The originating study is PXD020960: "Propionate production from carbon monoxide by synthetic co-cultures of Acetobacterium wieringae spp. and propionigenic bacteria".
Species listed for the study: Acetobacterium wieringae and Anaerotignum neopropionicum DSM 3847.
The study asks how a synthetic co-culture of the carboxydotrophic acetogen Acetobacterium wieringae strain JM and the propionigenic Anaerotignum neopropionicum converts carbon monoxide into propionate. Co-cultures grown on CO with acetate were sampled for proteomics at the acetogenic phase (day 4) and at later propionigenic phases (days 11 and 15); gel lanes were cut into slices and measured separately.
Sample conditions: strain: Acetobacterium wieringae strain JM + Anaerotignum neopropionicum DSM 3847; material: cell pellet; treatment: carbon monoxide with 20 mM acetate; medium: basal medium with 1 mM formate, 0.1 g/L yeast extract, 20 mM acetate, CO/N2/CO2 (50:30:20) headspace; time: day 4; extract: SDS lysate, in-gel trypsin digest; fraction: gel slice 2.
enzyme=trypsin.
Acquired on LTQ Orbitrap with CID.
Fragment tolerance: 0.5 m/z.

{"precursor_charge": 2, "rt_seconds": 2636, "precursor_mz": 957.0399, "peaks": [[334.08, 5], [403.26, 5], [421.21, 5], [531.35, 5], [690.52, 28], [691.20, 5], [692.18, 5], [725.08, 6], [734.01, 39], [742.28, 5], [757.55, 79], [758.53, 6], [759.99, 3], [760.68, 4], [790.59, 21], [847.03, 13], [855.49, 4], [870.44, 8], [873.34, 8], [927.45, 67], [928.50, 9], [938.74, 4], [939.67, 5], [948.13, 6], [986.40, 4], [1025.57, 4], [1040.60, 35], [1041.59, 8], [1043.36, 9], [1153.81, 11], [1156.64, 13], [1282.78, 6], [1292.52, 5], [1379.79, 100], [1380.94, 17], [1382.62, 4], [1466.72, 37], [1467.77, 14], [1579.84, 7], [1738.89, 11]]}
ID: GYLISPEILGLPEKLDR 99%
Mods: none
Molecular formula: C88H145N21O26
Monoisotopic mass: 1912.0670 Da
Mass error: -0.9 ppm
Backbone bonds with an ion: 13 of 16
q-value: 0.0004
Neutral mass: 1912.065 Da
Residues the ladder does not order: G1-Y2, P12-E13, L15-D16
Fragment matches:
1379.79,y_12
757.55,y_6
927.45,y_8
734.01,y_13(2+)
1466.72,y_13
1040.60,y_9
690.52,y_12(2+)
790.59,y_14(2+)
1380.94,y_12 isotope
1467.77,y_13 isotope
847.03,y_15(2+)
1156.64,b_11
1738.89,b_16
1153.81,y_10
1043.36,b_10
870.44,y_7
1041.59,y_9 isotope
873.34,b_8
1579.84,y_14
948.13,precursor-H2O(2+)
1282.78,y_11
758.53,y_6 isotope
725.08,y_13-H2O(2+)
742.28,b_7-H2O
531.35,y_4
403.26,y_3
334.08,b_3
986.40,b_9
1382.62,b_13
855.49,b_8-H2O
1025.57,b_10-H2O